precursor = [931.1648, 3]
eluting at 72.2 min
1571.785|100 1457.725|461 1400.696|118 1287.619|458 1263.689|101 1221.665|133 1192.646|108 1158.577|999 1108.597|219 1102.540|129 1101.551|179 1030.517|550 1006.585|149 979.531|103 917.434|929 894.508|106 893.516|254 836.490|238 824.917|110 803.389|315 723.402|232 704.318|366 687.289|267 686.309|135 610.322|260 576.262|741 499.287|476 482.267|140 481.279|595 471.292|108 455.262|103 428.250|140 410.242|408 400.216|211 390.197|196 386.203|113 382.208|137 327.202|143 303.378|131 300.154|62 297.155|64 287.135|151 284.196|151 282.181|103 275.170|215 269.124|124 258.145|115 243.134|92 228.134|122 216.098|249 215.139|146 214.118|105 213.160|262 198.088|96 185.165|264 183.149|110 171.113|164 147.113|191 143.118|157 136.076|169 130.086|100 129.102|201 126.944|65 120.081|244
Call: LVNTAPLAQAELLGLEGAINVQGEDQK
Confidence in the match: high
Mods: none
Theoretical neutral mass: 2790.4763 Da
Precursor error: -1.3 ppm
Bond coverage: 18 of 26
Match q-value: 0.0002
Fragment assignments: {"y1": 147.113, "y2": 275.170, "y3": 390.197, "y5": 576.262, "y6": 704.318, "y7": 803.389, "y8": 917.434, "y9": 1030.517, "y10": 1101.551, "y11": 1158.577, "y12": 1287.619, "y13": 1400.696, "y14": 1457.725, "b2": 213.160, "b3": 327.202, "b4": 428.250, "b5": 499.287, "b11": 1108.597, "y1-H2O": 129.102, "y1-NH3": 130.086, "y2-NH3": 258.145, "y6-H2O": 686.309, "y6-NH3": 687.289, "b4-H2O": 410.242, "b5-H2O": 481.279, "b5-NH3": 482.267, "a2": 185.165, "a5": 471.292, "LG-CO internal": 143.118, "LG internal": 171.113, "NT-H2O internal": 198.088, "VN internal": 214.118, "EL-CO internal": 215.139, "NT internal": 216.098, "IN internal": 228.134, "EL internal": 243.134, "NTA-H2O internal": 269.124, "APL internal": 282.181, "LLG internal": 284.196, "NTA internal": 287.135, "GLE internal": 300.154, "VNTA internal": 386.203, "INVQ internal": 455.262, "PLAQAE internal": 610.322}

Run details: Digestion of the proteins employed trypsin. Fragmentation was done with HCD.